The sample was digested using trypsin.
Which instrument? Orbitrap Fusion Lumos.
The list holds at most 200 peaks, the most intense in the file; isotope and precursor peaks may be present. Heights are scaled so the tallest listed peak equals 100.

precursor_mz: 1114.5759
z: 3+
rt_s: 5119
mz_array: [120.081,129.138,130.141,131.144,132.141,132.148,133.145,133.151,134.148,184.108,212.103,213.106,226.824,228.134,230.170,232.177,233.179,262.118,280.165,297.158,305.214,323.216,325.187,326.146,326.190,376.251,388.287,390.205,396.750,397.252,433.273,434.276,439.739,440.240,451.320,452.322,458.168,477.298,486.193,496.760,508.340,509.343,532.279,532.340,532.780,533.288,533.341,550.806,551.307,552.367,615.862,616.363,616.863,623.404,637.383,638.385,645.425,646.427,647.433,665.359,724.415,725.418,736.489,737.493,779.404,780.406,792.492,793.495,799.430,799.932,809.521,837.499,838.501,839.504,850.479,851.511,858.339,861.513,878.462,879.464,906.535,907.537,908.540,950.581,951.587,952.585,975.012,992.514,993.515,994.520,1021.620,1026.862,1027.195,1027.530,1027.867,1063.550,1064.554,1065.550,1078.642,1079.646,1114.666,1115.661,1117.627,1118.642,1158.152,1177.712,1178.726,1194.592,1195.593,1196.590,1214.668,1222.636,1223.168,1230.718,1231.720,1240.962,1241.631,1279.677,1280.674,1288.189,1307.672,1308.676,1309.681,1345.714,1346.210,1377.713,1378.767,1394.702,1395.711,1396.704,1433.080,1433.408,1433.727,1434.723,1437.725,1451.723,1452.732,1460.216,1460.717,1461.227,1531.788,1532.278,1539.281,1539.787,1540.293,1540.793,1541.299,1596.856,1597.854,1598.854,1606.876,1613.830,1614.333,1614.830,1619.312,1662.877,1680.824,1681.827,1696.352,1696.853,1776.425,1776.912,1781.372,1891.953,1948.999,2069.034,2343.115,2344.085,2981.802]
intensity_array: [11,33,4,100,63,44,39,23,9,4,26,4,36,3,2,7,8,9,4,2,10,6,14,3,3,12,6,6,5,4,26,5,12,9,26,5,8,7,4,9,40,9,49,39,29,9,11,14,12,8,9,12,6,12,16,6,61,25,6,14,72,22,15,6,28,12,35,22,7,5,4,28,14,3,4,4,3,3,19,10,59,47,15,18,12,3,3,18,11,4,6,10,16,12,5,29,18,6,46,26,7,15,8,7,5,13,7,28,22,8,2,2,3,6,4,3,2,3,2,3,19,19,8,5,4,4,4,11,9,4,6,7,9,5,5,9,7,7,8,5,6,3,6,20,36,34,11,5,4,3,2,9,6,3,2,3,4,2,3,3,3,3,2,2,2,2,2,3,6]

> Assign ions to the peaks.
451.32 -> y1 +K[+304.2071], 508.34 -> y2 +G, 637.38 -> y3 +E, 724.42 -> y4 +S, 837.50 -> y5 +I, 950.58 -> y6 +L, 1021.62 -> y7 +A, 1078.64 -> y8 +G, 1177.71 -> y9 +V, 376.25 -> b1 +[+304.2071]-A, 477.30 -> b2 +T, 665.36 -> b4 +GM, 779.40 -> b5 +N, 992.51 -> b7 +VN, 1063.55 -> b8 +A, 1194.59 -> b9 +M, 1307.67 -> b10 +L, 1394.70 -> b11 +S, 1451.72 -> b12 +G, 1279.68 -> a10, 228.13 -> int(VGA), 458.17 -> int(PMGGD), 305.21 -> tag ion, 129.14 -> reporter ion, 130.14 -> reporter ion, 131.14 -> reporter ion, 132.14 -> reporter ion, 132.15 -> reporter ion, 133.15 -> reporter ion, 133.15 -> reporter ion, 134.15 -> reporter ion, 452.32 -> y1 13C, 509.34 -> y2 13C, 638.39 -> y3 13C, 725.42 -> y4 13C, 780.41 -> b5 13C, 838.50 -> y5 13C, 839.50 -> y5 13C2, 951.59 -> y6 13C, 952.59 -> y6 13C2, 993.52 -> b7 13C, 994.52 -> b7 13C2, 1064.55 -> b8 13C, 1065.55 -> b8 13C2, 1079.65 -> y8 13C, 1195.59 -> b9 13C, 1196.59 -> b9 13C2, 1280.67 -> a10 13C, 1308.68 -> b10 13C, 1309.68 -> b10 13C2, 1395.71 -> b11 13C, 1396.70 -> b11 13C2, 1452.73 -> b12 13C

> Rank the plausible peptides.
1) [+304.2071]-ATGMNVNAMLSGPMGGDQQVGALISEGK[+304.2071]: 99%
Likely interfering peptide: [+304.2071]-QVIFNPNLFPYENMEGK[+304.2071]IDRPEEYADIATK[+304.2071], 4+, precursor 1114.34. Ions: 532.34 -> b2, 552.37 -> y2, 623.40 -> y3, 645.43 -> b3, 736.49 -> y4, 792.49 -> b4, 851.51 -> y5, 906.54 -> b5, 1117.63 -> b7, 1230.72 -> b8, 1596.86 -> y11